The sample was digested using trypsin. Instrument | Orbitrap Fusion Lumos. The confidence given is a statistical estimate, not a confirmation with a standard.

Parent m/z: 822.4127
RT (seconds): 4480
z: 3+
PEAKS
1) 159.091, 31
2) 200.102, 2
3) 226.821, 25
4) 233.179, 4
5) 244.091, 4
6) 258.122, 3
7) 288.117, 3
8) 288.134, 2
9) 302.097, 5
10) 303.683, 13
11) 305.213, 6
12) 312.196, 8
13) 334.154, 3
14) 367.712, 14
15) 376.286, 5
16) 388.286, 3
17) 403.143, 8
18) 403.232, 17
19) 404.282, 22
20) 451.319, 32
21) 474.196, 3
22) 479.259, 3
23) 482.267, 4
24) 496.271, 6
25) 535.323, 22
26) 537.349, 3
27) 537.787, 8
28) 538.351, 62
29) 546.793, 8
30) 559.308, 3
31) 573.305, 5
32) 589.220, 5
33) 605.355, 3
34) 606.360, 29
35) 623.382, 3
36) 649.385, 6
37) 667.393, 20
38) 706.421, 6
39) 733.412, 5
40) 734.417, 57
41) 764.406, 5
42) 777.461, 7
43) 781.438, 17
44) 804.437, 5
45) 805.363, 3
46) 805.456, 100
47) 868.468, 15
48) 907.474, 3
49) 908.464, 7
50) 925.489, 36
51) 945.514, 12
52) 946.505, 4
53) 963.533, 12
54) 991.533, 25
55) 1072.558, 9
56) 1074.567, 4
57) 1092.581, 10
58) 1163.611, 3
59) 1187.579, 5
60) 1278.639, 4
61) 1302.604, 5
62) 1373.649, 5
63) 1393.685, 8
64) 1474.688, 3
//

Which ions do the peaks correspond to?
{"imm(W)": 159.091, "AQ internal": 200.102, "NE internal": 244.091, "AW internal": 258.122, "TAD internal": 288.117, "WT internal": 288.134, "ADD internal": 302.097, "whole tag": 305.213, "a1+": 376.286, "TADD internal": 403.143, "b1+": 404.282, "y1+": 451.319, "WTAD internal": 474.196, "b2+": 535.323, "y2+": 538.351, "b3+": 606.360, "y3-H2O+": 649.385, "y3+": 667.393, "a4+": 706.421, "b4+": 734.417, "y4-NH3+": 764.406, "a5+": 777.461, "y4+": 781.438, "b5+": 805.456, "y5+": 868.468, "y6-H2O+": 907.474, "y6-NH3+": 908.464, "y6+": 925.489, "a6+": 963.533, "b6+": 991.533, "y7+": 1072.558, "b7-H2O+": 1074.567, "b7+": 1092.581, "b8+": 1163.611, "y8+": 1187.579, "b9+": 1278.639, "y9+": 1302.604, "y10+": 1373.649, "y11+": 1474.688}

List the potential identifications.
[+304.2071]-VMAQAWTADDFGSNESK[+304.2071]
Certainty: very strong, 99%

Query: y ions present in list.
y1, y2, y3, y4, y5, y6, y7, y8, y9, y10 and y11.

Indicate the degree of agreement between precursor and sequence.
Calc. m/z 822.4136, error -1.1 ppm.

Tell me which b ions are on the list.
b1, b2, b3, b4, b5, b6, b7, b8 and b9.